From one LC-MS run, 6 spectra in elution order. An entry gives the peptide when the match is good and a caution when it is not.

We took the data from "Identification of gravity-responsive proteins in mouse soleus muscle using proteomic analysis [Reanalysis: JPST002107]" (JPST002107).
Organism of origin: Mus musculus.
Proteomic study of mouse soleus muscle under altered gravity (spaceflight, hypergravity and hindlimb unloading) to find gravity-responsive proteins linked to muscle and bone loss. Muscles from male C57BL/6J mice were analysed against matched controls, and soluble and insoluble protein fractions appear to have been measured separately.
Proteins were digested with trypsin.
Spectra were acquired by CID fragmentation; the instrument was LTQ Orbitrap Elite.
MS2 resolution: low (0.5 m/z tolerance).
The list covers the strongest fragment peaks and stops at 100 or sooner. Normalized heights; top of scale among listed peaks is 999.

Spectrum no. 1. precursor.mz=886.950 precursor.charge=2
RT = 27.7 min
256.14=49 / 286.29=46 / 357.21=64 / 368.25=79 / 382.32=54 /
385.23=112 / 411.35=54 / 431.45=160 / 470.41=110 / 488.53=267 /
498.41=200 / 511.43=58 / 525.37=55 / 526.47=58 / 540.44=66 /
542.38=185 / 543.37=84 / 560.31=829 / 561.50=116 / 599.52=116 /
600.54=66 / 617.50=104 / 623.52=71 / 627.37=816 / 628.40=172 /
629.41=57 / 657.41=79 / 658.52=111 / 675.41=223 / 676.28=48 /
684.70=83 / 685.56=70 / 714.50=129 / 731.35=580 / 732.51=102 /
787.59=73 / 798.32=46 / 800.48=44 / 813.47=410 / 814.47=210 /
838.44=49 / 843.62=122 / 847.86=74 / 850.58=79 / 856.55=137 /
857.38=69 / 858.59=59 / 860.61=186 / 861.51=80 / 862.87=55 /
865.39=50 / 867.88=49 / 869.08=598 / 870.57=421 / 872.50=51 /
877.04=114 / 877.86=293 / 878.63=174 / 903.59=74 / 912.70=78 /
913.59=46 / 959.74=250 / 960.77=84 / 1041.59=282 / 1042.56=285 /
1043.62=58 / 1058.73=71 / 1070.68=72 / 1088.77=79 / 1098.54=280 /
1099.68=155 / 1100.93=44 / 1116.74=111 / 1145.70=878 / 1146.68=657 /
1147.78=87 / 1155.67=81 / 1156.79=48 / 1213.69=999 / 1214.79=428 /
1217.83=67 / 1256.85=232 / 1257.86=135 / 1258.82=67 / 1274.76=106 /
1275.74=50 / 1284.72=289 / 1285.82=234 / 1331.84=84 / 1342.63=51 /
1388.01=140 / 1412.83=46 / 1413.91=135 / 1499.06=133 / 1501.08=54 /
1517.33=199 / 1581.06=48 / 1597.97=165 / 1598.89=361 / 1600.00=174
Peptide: VRELENEVEN(deam)EQKR
Reliability: probable, 90%
From protein: Myosin-4 (Myh4, Q5SX39)
Observed mass: 1771.885 Da
Fragment annotation: b_2 (256.14) | y_2-NH3 (286.29) | a_3 (357.21) | b_3-NH3 (368.25) | b_3 (385.23) | y_3 (431.45) | a_4 (470.41) | b_4 (498.41) | y_4-H2O (542.38) | y_4 (560.31) | y_4 iso1 (561.50) | a_5 (599.52) | b_5 (627.37) | b_5 iso1 (628.40) | y_5-H2O (657.41) | y_5 (675.41) | y_5 iso1 (676.28) | y_6-NH3 (787.59) | b_7 (870.57) | precursor-H2O²⁺ (877.86) | y_7 (903.59) | a_9 (1070.68) | b_9 (1098.54) | b_9 iso1 (1099.68) | b_10 (1213.69) | b_10 iso1 (1214.79) | b_11 (1342.63) | b_13 (1598.89) | b_13 iso1 (1600.00)

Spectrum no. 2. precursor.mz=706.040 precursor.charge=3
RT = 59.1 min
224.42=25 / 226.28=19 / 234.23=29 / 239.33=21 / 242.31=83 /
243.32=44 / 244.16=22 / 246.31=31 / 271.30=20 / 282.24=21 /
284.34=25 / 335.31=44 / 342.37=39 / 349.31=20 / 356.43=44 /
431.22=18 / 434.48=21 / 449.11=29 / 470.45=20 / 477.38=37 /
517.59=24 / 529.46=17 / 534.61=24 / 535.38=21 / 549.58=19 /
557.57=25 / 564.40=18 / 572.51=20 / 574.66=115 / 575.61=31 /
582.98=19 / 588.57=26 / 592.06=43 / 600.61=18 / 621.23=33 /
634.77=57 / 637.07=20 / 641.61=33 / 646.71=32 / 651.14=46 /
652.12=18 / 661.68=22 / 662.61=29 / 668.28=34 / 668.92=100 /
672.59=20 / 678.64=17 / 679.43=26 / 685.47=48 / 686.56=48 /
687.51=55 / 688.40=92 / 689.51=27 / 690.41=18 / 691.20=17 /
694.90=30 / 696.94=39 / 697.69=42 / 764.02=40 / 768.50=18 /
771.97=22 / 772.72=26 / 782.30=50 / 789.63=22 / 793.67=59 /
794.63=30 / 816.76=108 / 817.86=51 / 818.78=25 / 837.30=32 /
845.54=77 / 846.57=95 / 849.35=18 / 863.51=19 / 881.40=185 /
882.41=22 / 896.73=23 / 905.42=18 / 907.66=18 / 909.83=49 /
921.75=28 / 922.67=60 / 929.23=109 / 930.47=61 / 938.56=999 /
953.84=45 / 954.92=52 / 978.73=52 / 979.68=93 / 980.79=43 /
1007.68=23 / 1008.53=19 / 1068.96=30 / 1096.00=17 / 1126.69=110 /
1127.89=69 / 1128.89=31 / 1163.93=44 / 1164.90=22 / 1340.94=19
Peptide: IKNAYEESLDHLETLK(cam)R
Reliability: uncertain, 55%
Next best: IKNAYEESLDH(cam)LETLKR, outside chance, 5%
Observed mass: 2115.098 Da
Fragment annotation (first sequence): b_2-H2O (224.42) | b_2 (242.31) | b_3 (356.43) | y_4 (574.66) | y_4 iso1 (575.61) | b_11²⁺ (651.14) | y_6 (816.76) | y_6 iso1 (817.86) | y_14²⁺ (881.40) | y_15-H2O²⁺ (929.23) | y_7 (953.84)

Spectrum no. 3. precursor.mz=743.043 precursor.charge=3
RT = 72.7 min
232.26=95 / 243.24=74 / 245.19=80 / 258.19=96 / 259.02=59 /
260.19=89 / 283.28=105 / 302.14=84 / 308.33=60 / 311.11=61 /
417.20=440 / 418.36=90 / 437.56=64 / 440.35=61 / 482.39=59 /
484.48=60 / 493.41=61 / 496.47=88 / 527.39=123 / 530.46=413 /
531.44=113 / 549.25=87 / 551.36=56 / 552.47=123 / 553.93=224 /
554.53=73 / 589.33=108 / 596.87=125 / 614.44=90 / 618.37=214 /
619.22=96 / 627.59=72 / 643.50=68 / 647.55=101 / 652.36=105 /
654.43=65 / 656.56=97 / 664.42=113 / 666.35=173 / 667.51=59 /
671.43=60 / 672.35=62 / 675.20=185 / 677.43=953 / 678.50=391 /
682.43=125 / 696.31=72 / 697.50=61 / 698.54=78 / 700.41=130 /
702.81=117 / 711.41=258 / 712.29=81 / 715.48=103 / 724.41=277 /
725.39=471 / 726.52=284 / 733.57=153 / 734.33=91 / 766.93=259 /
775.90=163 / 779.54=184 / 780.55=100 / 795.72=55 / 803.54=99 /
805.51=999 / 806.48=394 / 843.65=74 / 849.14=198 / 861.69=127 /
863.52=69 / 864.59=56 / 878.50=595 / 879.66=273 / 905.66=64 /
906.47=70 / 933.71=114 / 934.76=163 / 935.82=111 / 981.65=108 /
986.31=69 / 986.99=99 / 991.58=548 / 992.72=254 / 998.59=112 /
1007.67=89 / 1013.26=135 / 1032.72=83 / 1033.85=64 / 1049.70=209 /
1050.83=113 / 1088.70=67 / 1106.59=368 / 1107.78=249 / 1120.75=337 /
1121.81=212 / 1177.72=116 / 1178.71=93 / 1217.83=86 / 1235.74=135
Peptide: no reliable match
Observed mass: 2226.107 Da

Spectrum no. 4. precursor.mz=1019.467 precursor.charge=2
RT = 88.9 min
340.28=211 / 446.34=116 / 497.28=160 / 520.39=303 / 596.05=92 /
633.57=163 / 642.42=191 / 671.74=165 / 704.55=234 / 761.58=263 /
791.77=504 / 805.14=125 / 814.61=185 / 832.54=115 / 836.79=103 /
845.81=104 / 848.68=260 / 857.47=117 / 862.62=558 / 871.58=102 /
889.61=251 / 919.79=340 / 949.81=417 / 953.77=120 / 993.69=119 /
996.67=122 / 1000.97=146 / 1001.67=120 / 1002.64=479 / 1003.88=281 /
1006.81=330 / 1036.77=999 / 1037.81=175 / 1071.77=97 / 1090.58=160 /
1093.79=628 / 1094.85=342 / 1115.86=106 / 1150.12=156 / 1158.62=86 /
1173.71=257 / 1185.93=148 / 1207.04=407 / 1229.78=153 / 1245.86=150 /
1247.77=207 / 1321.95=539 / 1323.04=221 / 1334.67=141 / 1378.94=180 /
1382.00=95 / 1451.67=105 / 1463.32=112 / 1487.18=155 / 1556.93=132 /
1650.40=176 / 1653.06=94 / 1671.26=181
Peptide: (cam)-YFDSFGDLSSASAIMGNAK
Reliability: uncertain, 60%
Next best: YFDSFGD(cam)LSSASAIMGNAK, outside chance, 5%; YFD(cam)SFGDLSSASAIMGNAK, outside chance, 5%
Observed mass: 2036.919 Da
Fragment annotation (first sequence): a_2 (340.28) | y_5 (520.39) | y_6 (633.57) | y_7 (704.55) | y_8 (791.77) | y_9 (862.62) | b_7-H2O (871.58) | b_7 (889.61) | y_10 (949.81) | b_8 (1002.64) | y_11 (1036.77) | y_11 iso1 (1037.81) | b_9-H2O (1071.77) | b_10-H2O (1158.62) | b_11-H2O (1229.78) | b_11 (1247.77) | y_14 (1321.95) | y_14 iso1 (1323.04) | b_12 (1334.67) | y_17-H2O (1653.06)

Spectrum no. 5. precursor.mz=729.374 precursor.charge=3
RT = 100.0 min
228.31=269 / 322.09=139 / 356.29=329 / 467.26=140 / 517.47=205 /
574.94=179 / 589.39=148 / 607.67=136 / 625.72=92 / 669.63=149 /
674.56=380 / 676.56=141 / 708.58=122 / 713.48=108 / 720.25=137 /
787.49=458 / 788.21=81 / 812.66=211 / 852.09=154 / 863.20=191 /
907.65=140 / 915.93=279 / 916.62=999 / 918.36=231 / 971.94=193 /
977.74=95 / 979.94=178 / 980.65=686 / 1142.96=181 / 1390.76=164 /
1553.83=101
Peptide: NLQQEISD(cam)LTEQIAEGGKR
Reliability: outside chance, 15%
Next best: NLQQEISDLTE(cam)QIAEGGKR, outside chance, 15%
Observed mass: 2185.100 Da
Fragment annotation (first sequence): b_2 (228.31) | b_3 (356.29) | b_4-NH3 (467.26) | y_7-NH3 (713.48) | y_14²⁺ (787.49) | y_15²⁺ (852.09) | y_16²⁺ (915.93) | y_17²⁺ (979.94)

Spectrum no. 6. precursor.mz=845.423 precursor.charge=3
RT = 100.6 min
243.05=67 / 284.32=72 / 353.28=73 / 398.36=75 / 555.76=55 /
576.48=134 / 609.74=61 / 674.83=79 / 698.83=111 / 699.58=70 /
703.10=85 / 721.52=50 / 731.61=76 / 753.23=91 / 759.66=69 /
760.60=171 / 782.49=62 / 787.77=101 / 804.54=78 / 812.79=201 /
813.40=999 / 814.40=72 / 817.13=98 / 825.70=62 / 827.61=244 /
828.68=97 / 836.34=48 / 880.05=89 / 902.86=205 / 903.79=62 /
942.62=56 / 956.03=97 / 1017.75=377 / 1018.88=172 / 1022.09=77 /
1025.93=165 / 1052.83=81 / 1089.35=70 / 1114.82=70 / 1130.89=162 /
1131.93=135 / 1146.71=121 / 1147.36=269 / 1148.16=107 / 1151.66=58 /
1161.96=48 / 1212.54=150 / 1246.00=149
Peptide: LEDEC(cam)SELK(cam)KDIDDLELTLAK
Reliability: outside chance, 35%
Next best: LEDEC(cam)SELKK(cam)DIDDLELTLAK, outside chance, 25%
Observed mass: 2533.247 Da
Fragment annotation (first sequence): b_11²⁺ (703.10) | b_12²⁺ (759.66) | y_7 (787.77) | b_13²⁺ (817.13) | y_8 (902.86) | y_8 iso1 (903.79) | y_9 (1017.75) | y_9 iso1 (1018.88) | y_18²⁺ (1089.35) | y_10 (1130.89) | y_10 iso1 (1131.93) | y_19²⁺ (1146.71) | y_11 (1246.00)